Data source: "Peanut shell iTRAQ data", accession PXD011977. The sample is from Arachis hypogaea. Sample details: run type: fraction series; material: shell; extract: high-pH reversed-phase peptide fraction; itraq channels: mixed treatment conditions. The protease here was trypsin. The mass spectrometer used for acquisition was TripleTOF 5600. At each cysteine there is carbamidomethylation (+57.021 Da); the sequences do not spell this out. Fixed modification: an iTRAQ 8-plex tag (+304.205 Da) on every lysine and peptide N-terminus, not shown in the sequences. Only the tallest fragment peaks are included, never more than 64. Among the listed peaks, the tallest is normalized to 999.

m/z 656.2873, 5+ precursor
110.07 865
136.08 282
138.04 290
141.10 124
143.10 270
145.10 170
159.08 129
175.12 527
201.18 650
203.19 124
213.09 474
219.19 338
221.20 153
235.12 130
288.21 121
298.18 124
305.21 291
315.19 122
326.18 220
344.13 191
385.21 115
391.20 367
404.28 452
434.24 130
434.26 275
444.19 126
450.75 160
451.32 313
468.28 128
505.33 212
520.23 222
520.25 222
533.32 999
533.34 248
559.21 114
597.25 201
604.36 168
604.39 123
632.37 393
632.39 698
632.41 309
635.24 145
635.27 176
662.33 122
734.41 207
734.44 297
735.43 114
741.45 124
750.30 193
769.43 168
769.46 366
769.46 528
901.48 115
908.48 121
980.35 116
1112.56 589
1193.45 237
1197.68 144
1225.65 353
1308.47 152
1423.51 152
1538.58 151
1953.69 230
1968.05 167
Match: VEVHMPDLVTGEENDDGRDDDDESER (secure)
Molecular formula: C124[13C]7H205N38[15N]O57S
Error: -8.1 ppm
Matched intensity: 48%
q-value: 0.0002
Precursor neutral mass: 3276.400 Da
Order not fixed by the main ion series: P6-D7, T10-N14, G17-R18, S24-E25
Matched peaks: 110.07 is imm(H), 175.12 is y1, 213.09 is PD internal, 391.20 is y3, 404.28 is b1, 450.75 is b5^2, 505.33 is a2, 520.23 is y4, 533.32 is b2, 597.25 is y10^2, 604.39 is a3, 632.39 is b3, 635.27 is y5, 741.45 is a4, 750.30 is y6, 769.46 is b4, 980.35 is y8, 1112.56 is b7, 1193.45 is y10, 1225.65 is b8, 1308.47 is y11, 1423.51 is y12, 1953.69 is y17